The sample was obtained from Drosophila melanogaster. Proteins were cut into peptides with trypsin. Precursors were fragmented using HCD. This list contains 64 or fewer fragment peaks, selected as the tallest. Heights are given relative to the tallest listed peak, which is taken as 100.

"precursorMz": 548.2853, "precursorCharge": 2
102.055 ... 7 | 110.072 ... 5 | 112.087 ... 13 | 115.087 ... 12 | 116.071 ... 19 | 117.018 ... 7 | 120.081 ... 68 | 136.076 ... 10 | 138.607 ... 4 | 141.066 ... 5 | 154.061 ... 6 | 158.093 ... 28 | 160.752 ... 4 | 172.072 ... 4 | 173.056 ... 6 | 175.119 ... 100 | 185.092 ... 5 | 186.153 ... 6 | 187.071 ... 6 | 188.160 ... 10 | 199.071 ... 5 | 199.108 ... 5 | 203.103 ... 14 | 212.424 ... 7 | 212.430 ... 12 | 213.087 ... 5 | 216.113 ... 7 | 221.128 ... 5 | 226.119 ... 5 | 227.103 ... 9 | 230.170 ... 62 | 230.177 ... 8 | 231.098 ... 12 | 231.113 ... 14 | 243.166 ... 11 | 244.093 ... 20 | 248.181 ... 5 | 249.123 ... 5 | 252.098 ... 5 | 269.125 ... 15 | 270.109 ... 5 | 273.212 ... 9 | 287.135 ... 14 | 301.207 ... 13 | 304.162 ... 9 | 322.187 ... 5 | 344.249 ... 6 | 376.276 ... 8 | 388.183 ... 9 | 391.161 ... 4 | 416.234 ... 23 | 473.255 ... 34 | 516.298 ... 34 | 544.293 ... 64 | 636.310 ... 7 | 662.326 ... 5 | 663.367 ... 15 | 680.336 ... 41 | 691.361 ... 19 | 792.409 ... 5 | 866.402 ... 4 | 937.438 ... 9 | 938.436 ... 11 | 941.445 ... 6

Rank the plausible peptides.
(tmt)-ADGAFTER
ID confidence: near certain, 99%
Not ruled out: n/a

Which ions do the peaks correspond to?
immonium E 102.055
immonium R-NH3 112.087
immonium F 120.081
y1-NH3 158.093
internal DG 173.056
y1 175.119
internal TE-CO 203.103
internal TE-H2O 213.087
internal FT-CO 221.128
intact tag 230.170
internal TE 231.098
internal FT-H2O 231.113
internal DGA 244.093
internal FT 249.123
a1 273.212
y2-NH3 287.135
b1 301.207
y2 304.162
y3-NH3 388.183
internal DGAF 391.161
b2 416.234
b3 473.255
a4 516.298
b4 544.293
y6-H2O 662.326
a5 663.367
y6 680.336
b5 691.361
b6 792.409

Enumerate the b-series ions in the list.
b1, b2, b3, b4, b5 and b6.

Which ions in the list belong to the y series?
y1, y2 and y6.